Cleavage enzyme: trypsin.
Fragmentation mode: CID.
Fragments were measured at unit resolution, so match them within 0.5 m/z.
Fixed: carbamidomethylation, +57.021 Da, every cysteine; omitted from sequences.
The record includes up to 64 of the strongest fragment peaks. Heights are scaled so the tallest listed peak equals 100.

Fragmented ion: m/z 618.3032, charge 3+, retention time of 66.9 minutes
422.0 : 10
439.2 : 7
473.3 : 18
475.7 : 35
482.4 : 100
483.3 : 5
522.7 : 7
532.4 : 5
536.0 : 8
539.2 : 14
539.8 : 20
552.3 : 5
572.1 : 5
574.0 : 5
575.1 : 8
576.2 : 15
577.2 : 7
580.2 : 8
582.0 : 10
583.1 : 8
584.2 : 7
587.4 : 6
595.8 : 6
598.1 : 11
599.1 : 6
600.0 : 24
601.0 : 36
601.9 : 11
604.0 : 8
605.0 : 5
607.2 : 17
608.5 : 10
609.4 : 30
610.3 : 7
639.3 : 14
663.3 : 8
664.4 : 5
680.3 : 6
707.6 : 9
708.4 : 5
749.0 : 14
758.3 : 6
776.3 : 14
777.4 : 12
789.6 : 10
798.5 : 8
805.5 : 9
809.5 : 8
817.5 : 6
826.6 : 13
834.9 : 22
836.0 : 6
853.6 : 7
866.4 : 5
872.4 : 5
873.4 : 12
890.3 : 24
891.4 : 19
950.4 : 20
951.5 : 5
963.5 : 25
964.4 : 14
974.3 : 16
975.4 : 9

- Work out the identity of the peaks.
  482.4 y8 2+ | 963.5 y8 | 890.3 b8 | 834.9 y14 2+ | 576.2 b5 | 639.3 y11 2+ | 776.3 b7 | 964.4 y8 13C | 539.2 y9 2+ | 789.6 b14 2+ | 809.5 y6 | 522.7 b10 2+ | 439.2 y3 | 577.2 b5 13C | 758.3 b7-H2O | 680.3 y5 | 595.8 y10 2+ | 552.3 y4 | 866.4 y7

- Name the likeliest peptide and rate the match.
  ALDFESLNPGEQIYEK (very high)

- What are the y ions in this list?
  y3, y4, y5, y6, y7, y8, y9, y10, y11 and y14.